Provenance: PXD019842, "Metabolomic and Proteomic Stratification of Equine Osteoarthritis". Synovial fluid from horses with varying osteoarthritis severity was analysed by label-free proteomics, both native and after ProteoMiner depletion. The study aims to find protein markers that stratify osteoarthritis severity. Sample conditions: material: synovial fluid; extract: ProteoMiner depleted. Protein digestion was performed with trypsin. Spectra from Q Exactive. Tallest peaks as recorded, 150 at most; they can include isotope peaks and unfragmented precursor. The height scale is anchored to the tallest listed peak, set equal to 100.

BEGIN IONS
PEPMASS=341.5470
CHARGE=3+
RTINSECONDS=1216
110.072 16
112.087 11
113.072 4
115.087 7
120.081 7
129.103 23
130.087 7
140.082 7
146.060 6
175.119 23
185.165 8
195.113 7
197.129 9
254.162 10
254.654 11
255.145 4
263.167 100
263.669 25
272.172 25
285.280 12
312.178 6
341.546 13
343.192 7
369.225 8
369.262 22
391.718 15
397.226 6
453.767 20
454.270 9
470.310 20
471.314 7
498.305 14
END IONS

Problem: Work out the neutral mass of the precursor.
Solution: 1021.619 Da, i.e. (m/z − 1.00728) × 3.

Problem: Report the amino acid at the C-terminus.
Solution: R, arginine.

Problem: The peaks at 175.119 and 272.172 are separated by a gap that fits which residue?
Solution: The distance between the peaks is 97.053, which fits the residue mass of proline (P), 97.053.

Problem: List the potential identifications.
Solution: VIREPRPR [0.95]

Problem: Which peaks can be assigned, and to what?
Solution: y1 175.119 | y2 272.172 | y4^2 263.167 | b3 369.262 | b4 498.305 | y2-H2O 254.162 | y2-NH3 255.145 | y4-NH3^2 254.654 | y6-NH3^2 397.226 | y7-NH3^2 453.767 | a2 185.165 | a4 470.310 | parent^3 341.546 | immonium R-NH3 112.087 | y4^2 isotope 263.669 | y7-NH3^2 isotope 454.270 | a4 isotope 471.314

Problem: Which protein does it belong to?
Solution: Fatty acid synthase (FASN, F7DDN1), residues 779 to 786.

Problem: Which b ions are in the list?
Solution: b3 and b4.